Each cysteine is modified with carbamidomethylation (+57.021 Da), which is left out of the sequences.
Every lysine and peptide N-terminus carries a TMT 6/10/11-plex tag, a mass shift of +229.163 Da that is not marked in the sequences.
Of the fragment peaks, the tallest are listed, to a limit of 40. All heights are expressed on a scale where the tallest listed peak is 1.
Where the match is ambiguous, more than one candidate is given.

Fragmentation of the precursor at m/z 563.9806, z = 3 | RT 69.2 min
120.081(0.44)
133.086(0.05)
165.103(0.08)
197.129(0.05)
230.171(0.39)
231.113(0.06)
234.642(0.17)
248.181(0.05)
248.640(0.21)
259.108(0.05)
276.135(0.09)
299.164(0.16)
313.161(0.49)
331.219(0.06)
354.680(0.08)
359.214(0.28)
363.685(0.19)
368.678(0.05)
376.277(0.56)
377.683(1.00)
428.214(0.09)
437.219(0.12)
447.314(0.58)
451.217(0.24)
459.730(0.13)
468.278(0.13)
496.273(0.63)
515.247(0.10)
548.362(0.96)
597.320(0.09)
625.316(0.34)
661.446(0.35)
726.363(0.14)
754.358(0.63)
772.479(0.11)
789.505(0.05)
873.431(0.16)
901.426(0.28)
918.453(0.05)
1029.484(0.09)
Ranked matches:
1) EHEEFQITAK: 0.99
PTMs: only the fixed ones
Calculated mass: 1688.9139 Da
Mass error: +3.6 ppm
Intensity explained: 87%
Bonds covered: 9 of 9
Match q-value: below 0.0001
Protein: Triple functional domain protein (Trio, Q0KL02)
Order taken from the database: none
Assignments:
- 376.277: y1
- 447.314: y2
- 548.362: y3
- 661.446: y4
- 789.505: y5
- 359.214: b1
- 496.273: b2
- 248.640: b2^2+
- 625.316: b3
- 313.161: b3^2+
- 754.358: b4
- 377.683: b4^2+
- 901.426: b5
- 451.217: b5^2+
- 1029.484: b6
- 515.247: b6^2+
- 772.479: y5-NH3
- 368.678: b4-H2O^2+
- 331.219: a1
- 468.278: a2
- 597.320: a3
- 726.363: a4
- 873.431: a5
- 276.135: int(FQ)
- 120.081: Imm-F
- 230.171: whole tag

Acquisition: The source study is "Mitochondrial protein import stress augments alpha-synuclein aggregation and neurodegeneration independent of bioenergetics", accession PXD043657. Source species: Mus musculus. Digested with trypsin. Acquisition was done on Orbitrap Fusion Lumos.